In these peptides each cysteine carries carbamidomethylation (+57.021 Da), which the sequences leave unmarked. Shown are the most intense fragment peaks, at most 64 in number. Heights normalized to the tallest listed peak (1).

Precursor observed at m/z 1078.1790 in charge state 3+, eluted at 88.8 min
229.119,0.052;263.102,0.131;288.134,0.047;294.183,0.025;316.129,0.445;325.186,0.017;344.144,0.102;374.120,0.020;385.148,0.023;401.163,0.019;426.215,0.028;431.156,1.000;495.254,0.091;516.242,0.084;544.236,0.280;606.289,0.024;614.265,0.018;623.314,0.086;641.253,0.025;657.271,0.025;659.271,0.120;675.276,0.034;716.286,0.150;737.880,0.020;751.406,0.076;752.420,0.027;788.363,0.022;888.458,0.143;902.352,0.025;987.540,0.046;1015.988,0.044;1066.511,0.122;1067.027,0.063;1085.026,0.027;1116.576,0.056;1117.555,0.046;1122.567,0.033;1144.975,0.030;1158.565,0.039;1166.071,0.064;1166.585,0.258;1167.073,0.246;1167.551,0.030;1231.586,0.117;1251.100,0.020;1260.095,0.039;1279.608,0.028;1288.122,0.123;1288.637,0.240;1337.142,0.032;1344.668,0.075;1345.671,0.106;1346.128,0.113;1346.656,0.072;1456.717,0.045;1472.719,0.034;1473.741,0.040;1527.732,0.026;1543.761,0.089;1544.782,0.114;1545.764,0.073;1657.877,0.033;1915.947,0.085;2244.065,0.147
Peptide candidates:
1) AN[Ammonia-loss]FDLDGWSLTDEEIAQIDEVHKQNSFK [70%]
Peaks accounted for:
- 229.119: DL internal
- 263.102: FD internal
- 288.134: a3
- 294.183: y2
- 316.129: b3
- 344.144: DLD internal
- 374.120: DEE internal
- 401.163: DLDG internal
- 431.156: b4
- 495.254: y4
- 516.242: a5
- 544.236: b5
- 606.289: y5-17
- 623.314: y5
- 641.253: b6-18
- 659.271: b6
- 716.286: b7
- 751.406: y6
- 888.458: y7
- 902.352: b8
- 987.540: y8
- 1116.576: y9
- 1122.567: y19^2
- 1166.071: y20^2
- 1231.586: y10
- 1344.668: y11
- 1345.671: y11 isotope
- 1543.761: y13

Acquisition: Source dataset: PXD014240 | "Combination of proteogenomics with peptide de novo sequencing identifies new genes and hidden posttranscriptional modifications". Sampled organism(s): Sordaria macrospora. The sample: strain: R19027 (wild type); genotype: wild type; genome: PRJNA391581; material: mycelium; time: 7 days; medium: BMM liquid medium; method: trypsin digestion, pH 8. Cleavage enzyme: trypsin.